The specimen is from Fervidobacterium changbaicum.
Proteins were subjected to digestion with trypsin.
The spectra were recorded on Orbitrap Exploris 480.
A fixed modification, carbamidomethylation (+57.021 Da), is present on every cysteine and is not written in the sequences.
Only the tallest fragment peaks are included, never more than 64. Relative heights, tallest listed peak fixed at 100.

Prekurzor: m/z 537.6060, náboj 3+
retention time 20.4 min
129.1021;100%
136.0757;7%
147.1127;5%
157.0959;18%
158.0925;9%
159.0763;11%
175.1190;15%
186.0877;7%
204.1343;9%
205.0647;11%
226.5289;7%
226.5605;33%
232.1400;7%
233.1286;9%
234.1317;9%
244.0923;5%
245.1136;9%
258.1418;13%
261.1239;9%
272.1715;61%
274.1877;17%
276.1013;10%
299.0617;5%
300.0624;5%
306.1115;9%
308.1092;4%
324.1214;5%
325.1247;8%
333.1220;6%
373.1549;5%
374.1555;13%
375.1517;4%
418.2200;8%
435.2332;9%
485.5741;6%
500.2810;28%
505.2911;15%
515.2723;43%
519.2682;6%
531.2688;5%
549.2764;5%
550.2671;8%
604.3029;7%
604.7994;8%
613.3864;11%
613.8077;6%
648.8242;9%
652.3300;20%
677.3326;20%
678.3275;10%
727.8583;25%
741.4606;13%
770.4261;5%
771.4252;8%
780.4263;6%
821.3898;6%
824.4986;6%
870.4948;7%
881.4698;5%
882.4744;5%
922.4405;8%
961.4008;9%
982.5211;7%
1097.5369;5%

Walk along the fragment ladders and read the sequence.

A neutral mass of 1609.796 Da follows from the precursor at m/z 537.6060 with charge 3+.

y series read C-terminus first; origin at water plus a proton (19.018):
y1 175.1190: +156.1012 = R
y2 232.1400: +57.0210 = G
y3 418.2200: +186.0800 = W
y4 515.2723: +97.0523 = P
y5 652.3300: +137.0577 = H
y6 780.4263: +128.0963 = K
y7 881.4698: +101.0435 = T
y8 982.5211: +101.0513 = T
y9 1097.5369: +115.0158 = D
End of the y ladder to MH+: 513.27 = an unassigned stretch

b ions in order from the N-terminus, measured from a proton (1.007):
b ion 157.0959: +156.0886 = possibly R, or G + V
b ion 258.1418: +101.0459 = T

Given the precursor mass, the b ion at 258.1418 and the y ion at 1097.5369 break bonds that are 256.13 apart: tentatively Q + Q

Result: [gap 156.0886]T[gap 256.13]DTTKHPWGR, incomplete where a mass is shown.

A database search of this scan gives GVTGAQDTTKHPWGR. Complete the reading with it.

- GV: calculated 156.090, observed 156.0886
- GAQ: calculated 256.117, observed 256.13
Total: 1609.796 Da calculated, 1609.796 Da from the precursor.

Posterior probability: 0.99
Fragment matches: 129.10 = a2; 157.10 = b2; 158.09 = y1-NH3; 159.08 = int(TG); 175.12 = y1; 232.14 = y2; 244.09 = int(QD); 258.14 = b3; 418.22 = y3; 485.57 = y13 3+; 515.27 = y4; 549.28 = y9 2+; 604.30 = y10-H2O 2+; 604.80 = y10-NH3 2+; 648.82 = y11 2+; 652.33 = y5; 677.33 = y12 2+; 727.86 = y13 2+; 780.43 = y6; 881.47 = y7; 882.47 = y7 isotope; 982.52 = y8; 1097.54 = y9